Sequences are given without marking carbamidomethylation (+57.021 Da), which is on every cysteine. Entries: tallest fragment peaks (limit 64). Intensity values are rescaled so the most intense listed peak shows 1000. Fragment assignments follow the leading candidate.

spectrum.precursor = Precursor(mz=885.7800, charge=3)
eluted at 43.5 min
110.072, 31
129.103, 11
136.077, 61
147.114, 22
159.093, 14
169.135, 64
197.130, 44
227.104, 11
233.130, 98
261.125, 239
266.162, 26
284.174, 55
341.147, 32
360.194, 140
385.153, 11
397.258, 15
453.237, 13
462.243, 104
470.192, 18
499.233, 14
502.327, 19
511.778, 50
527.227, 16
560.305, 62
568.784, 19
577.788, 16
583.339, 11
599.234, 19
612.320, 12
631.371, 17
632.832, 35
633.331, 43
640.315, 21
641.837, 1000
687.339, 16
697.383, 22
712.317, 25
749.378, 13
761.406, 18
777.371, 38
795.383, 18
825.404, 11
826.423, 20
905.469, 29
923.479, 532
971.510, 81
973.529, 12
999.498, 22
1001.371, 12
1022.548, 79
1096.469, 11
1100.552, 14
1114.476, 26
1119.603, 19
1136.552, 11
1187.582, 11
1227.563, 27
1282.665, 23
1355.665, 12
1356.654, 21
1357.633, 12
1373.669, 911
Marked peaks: 641.84 = b11++ | 1373.67 = y11 | 971.51 = y8 | 633.33 = b11-H2O++ isotope | 632.83 = b11-H2O++ | 341.15 = EPN internal | 712.32 = PNEEEL internal | 1282.67 = b11 | 147.11 = y1 | 1356.65 = y11-NH3 | 502.33 = y4 | 599.23 = PNEEE internal | 470.19 = EPNE internal | 631.37 = y5 | 687.34 = y11++ | 1100.55 = y9 | 159.09 = imm W | 1355.67 = y11-H2O | 227.10 = PE internal | 1136.55 = b10-H2O | 129.10 = y1-H2O | 1187.58 = y10
Candidates, best first:
1) (+43.01)-EVLDPESVELKWSEPNEEELIK: good
Modified residues: carbamylation on the N-terminus
Theoretical neutral mass: 2654.2963 Da
Error: +8.2 ppm
Protein: Flap endonuclease 1 (FEN1, P39748)
Residues: 287-308
Protein's organism: Homo sapiens
Stretches of unproven order: E1-K11, P15-E17, E19-I21

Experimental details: The sample was taken from Homo sapiens. Dissociation method: HCD.